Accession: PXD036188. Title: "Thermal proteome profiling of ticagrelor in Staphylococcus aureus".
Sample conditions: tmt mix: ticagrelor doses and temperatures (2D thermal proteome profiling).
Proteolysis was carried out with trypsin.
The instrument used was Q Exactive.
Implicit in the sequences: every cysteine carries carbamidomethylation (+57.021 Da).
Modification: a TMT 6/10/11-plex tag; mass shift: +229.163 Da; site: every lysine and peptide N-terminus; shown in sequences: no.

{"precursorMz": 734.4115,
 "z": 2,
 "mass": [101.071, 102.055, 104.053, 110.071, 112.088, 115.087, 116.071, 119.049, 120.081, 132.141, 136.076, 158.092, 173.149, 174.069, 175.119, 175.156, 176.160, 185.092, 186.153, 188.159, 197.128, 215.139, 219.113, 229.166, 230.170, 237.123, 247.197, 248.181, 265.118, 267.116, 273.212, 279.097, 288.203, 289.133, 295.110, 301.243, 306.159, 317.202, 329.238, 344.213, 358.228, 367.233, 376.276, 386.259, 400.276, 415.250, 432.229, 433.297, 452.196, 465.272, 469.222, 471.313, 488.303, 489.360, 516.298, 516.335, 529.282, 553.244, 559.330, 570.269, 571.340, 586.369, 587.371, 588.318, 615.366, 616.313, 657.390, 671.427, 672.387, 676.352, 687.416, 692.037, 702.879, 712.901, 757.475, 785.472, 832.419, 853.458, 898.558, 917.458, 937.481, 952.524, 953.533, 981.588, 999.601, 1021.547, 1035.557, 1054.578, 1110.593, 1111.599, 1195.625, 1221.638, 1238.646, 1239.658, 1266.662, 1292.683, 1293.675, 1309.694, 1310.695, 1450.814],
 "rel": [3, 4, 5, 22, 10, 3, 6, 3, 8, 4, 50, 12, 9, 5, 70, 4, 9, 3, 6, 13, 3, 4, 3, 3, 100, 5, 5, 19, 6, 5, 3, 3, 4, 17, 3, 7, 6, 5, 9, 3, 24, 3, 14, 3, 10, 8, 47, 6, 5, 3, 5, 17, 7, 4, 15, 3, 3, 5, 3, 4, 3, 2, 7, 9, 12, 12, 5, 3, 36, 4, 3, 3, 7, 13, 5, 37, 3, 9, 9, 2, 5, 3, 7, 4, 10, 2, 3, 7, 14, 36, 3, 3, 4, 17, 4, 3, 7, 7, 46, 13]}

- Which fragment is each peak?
  y1 +R 175.119 | y2 +M 306.159 | y3 +Y 469.222 | y4 +T 570.269 | y7 +GLI 853.458 | y8 +V 952.524 | y10 +GT 1110.593 | b1 +Q 358.228 | b2 +G 415.250 | b3 +T 516.298 | b4 +V 615.366 | b5 +G 672.387 | b6 +L 785.472 | b7 +I 898.558 | b8 +T 999.601 | y1-NH3 158.092 | y2-NH3 289.133 | y3-NH3 452.196 | y4-NH3 553.244 | y9-H2O 1035.557 | b8-H2O 981.588 | a3 488.303 | a4 587.371 | a6 757.475 | Imm-Q 101.071 | Imm-M 104.053 | Imm-R-NH3 112.088 | Imm-Y 136.076 | cleaved tag 230.170

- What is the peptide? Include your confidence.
  QGTVGLITYMR
Estimated probability: 99%

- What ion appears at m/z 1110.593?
  Ion: y10. m/z: 1110.593. Corresponds to the last 10 residues (GTVGLITYMR), charge 1+.

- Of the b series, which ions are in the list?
  b1, b2, b3, b4, b5, b6, b7 and b8.

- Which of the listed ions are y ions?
  y1, y2, y3, y4, y7, y8 and y10.